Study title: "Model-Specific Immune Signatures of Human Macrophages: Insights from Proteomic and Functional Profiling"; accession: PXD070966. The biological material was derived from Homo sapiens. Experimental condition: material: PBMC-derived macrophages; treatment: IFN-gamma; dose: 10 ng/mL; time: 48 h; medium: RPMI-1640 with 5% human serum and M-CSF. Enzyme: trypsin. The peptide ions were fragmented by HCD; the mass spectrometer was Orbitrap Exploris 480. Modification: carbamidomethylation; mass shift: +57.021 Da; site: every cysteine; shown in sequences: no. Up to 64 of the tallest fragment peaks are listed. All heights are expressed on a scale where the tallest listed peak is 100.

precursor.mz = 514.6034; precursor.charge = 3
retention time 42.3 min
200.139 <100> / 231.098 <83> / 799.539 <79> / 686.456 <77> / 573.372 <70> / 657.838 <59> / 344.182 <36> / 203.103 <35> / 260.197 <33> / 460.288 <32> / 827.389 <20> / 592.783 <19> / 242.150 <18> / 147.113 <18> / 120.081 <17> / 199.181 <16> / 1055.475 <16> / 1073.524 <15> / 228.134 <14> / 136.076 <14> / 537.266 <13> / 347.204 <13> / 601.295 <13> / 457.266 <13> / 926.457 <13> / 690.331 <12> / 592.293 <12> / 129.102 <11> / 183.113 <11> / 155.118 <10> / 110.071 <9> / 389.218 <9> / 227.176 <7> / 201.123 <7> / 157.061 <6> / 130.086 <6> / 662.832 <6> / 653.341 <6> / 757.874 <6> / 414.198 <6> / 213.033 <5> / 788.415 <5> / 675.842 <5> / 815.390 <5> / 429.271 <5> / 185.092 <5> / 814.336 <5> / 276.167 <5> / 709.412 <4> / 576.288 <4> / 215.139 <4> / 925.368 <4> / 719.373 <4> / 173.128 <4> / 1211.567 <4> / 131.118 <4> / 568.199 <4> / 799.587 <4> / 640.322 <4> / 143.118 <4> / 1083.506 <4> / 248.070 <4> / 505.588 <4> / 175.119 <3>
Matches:
1) NIIQFVHGEEDLK - secure, 99%
PTMs: none
Theoretical neutral mass: 1540.7886 Da
Explained intensity: 37%
Protein match: Programmed cell death 1 ligand 1 (CD274, Q9NZQ7)
Location: 63-75
Observed mass: 1540.788 Da
Residues whose order the peaks leave open: N1-I2, G8-D11
Assigned peaks: 200.139 = a2 | 657.838 = y11++ | 260.197 = y2 | 827.389 = y7 | 592.783 = y10-NH3++ | 147.113 = y1 | 120.081 = immonium F | 1073.524 = y9 | 228.134 = b2 | 537.266 = y9++ | 601.295 = y10++ | 926.457 = y8 | 690.331 = y6 | 592.293 = y10-H2O++ | 129.102 = y1-H2O | 110.071 = immonium H | 389.218 = int. IQF | 130.086 = y1-NH3 | 414.198 = y7++
Probable second peptide in the scan: TEIIILATR, charge 2, m/z 515.32; its peaks: 175.119 = y1 | 231.098 = b2 | 276.167 = y2 | 344.182 = b3 | 347.204 = y3 | 457.266 = b4 | 460.288 = y4 | 573.372 = y5 | 686.456 = y6 | 799.539 = y7